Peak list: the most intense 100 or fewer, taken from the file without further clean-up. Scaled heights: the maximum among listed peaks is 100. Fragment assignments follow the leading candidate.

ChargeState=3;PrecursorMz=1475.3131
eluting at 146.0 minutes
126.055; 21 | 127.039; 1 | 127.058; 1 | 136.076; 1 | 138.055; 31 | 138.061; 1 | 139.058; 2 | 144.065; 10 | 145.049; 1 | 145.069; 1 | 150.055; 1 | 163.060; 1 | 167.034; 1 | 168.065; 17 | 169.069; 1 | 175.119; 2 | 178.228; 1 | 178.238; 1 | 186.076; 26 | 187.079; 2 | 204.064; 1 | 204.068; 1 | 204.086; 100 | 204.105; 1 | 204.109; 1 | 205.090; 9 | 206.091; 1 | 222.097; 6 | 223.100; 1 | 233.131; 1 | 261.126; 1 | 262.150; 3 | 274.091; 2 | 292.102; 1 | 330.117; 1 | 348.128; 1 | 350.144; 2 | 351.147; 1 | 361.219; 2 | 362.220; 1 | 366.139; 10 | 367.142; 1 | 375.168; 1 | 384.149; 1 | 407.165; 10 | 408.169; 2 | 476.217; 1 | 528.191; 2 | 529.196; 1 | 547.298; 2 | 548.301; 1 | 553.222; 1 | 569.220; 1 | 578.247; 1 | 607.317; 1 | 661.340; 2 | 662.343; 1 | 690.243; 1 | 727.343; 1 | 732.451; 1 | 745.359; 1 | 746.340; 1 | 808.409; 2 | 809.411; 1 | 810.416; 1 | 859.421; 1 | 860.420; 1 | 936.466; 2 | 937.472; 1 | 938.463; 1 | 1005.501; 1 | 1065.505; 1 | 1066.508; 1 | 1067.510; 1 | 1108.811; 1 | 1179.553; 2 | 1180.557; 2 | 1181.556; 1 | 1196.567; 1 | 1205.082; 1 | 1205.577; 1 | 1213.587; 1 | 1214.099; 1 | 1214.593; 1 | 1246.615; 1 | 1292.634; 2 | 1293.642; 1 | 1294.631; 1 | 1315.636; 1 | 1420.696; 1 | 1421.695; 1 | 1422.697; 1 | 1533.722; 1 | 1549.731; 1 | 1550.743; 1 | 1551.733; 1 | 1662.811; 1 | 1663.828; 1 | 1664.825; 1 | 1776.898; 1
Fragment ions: none made
Peptide candidates: no confident match

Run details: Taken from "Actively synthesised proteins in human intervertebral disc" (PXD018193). The sample originates from Homo sapiens. Conditions of this sample: material: annulus fibrosus; treatment: ex vivo explant culture with heavy arginine and lysine in hypoxia (1% oxygen); time: 7 days; medium: arginine- and lysine-free alpha-MEM with 10% dialysed FBS, Arg6 and Lys4. The protein sample was treated with trypsin for digestion. Run on Orbitrap Fusion Lumos, fragmented with HCD.